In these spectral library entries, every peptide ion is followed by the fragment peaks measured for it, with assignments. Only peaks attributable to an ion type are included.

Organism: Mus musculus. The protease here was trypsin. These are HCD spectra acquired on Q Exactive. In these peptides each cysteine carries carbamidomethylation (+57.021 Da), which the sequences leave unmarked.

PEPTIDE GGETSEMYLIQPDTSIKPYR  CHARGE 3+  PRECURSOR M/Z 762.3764
	175.119 9% <y(1)>
	244.092 11% <b(3)>
	327.129 6% <b(4)-H2O>
	345.141 9% <b(4)>
	408.195 11% <internal-MYL>
	424.155 5% <internal-EMY>
	435.234 21% <y(3)>
	538.790 21% <y(9)++>
	563.329 13% <y(4)>
	593.813 22% <y(10)-H2O++>
	594.310 23% <y(10)-NH3++>
	659.359 5% <y(11)++>
	715.904 8% <y(12)++>
	797.438 7% <y(13)++>
	864.492 18% <y(7)>
	1076.574 100% <y(9)>
	1187.606 9% <y(10)-NH3>
	1204.629 23% <y(10)>
	1317.711 13% <y(11)>
Estimated confidence: 99%